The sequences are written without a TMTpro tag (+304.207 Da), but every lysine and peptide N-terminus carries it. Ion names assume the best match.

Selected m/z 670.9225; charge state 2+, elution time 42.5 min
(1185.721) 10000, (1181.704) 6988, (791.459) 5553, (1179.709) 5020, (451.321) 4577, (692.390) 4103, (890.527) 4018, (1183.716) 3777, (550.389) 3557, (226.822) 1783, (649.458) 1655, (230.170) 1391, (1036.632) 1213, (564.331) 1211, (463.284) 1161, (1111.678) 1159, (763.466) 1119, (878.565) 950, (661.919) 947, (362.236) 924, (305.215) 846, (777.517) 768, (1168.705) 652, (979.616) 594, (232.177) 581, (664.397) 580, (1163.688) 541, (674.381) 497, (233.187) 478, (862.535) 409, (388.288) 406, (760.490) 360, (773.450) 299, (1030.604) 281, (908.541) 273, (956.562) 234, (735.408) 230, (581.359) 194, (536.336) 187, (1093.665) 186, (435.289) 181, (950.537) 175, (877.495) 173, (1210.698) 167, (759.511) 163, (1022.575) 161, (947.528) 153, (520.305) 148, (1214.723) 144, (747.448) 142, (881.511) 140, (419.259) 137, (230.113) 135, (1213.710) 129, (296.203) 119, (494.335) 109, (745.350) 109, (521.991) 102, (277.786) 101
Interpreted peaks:
m/z 451.321: y1
m/z 550.389: y2
m/z 649.458: y3
m/z 777.517: y4
m/z 878.565: y5
m/z 979.616: y6
m/z 362.236: b1
m/z 463.284: b2
m/z 564.331: b3
m/z 692.390: b4
m/z 791.459: b5
m/z 890.527: b6
m/z 759.511: y4-H2O
m/z 760.490: y4-NH3
m/z 674.381: b4-H2O
m/z 773.450: b5-H2O
m/z 435.289: a2
m/z 536.336: a3
m/z 664.397: a4
m/z 763.466: a5
m/z 862.535: a6
m/z 661.919: p-H2O^2
m/z 230.113: internal-TQ
m/z 305.215: intact tag
Sequences that fit:
1) GTTQVVK [0.99]
Monoisotopic mass: 1339.8320 Da; Share of listed intensity explained: 48%; Cleavages seen: 6 of 6; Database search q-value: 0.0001; Measured neutral mass: 1339.830 Da; Residues the ladder does not order: none

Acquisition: Protease: trypsin. Acquisition was done on Orbitrap Fusion Lumos.